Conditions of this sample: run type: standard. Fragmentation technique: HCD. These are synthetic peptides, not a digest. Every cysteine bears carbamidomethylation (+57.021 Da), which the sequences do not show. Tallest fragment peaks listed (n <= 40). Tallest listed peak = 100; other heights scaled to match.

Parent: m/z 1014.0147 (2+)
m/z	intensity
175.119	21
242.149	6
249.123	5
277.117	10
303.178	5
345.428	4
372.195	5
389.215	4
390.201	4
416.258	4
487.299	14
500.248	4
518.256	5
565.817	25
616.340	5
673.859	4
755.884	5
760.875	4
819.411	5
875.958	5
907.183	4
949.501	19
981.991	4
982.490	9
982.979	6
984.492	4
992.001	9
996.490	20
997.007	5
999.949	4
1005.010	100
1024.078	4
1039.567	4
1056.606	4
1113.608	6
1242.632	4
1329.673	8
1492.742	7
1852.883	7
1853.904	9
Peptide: EFLQYSEGTLSREAIQR (confidence 99%)
PTMs: none
Chemical formula: C88H139N25O30
Precursor error: +1.4 ppm
Neutral mass: 2026.015 Da
Ions assigned:
175.12  y1
303.18  y2
416.26  y3
487.30  y4
616.34  y5
565.82  y10(2+)
673.86  y12(2+)
819.41  y14(2+)
875.96  y15(2+)
949.50  y16(2+)
277.12  b2
390.20  b3
518.26  b4
1852.88  b16
1113.61  y10-17
1242.63  y11-17
1329.67  y12-17
1492.74  y13-17
372.20  b3-18
500.25  b4-18
249.12  a2
1005.01  parent-18(2+)
242.15  internal LQ
389.22  internal FLQ